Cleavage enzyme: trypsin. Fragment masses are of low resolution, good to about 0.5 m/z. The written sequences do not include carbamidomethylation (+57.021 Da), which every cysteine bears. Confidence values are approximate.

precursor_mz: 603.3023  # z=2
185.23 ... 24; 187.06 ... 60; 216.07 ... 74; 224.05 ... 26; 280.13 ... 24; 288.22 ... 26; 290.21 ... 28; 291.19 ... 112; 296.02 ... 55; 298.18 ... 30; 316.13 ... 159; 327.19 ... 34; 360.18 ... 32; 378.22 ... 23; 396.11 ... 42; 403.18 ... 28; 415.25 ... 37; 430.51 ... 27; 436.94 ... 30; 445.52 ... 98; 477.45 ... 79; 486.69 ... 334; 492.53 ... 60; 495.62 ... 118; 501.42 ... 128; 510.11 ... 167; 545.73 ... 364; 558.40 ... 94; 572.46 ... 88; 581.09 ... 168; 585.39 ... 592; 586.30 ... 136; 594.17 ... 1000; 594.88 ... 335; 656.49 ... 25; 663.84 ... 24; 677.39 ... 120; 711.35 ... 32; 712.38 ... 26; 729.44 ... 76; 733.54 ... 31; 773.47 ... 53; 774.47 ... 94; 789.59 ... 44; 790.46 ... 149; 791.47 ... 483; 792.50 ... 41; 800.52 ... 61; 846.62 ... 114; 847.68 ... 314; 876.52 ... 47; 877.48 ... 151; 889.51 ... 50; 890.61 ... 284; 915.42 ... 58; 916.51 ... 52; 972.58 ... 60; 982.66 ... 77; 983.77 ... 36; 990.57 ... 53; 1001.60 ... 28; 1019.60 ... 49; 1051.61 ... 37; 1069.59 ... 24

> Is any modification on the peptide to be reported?
Yes (a heavy SILAC label on K10 and a heavy SILAC label on K11).

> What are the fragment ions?
291.19: y2 +K[+8.0142]K[+8.0142] | 477.45: y4 +AD | 677.39: y6 +AE | 791.47: y7 +N | 890.61: y8 +V | 1019.60: y9 +E | 545.73: y10++ +A | 187.06: b2 +DA | 316.13: b3 +E | 415.25: b4 +V | 729.44: b7 +NAE | 915.42: b9 +AD | 1051.61: b10 +K[+8.0142] | 773.47: y7-H2O | 774.47: y7-NH3 | 1001.60: y9-H2O | 501.42: y9-H2O++ | 298.18: b3-H2O | 711.35: b7-H2O | 288.22: a3 | 594.17: precursor-H2O++ | 792.50: y7 isotope

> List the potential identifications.
DAEVNAEADK[+8.0142]K[+8.0142]
How sure: 99%

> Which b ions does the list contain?
b2, b3, b4, b7, b9 and b10.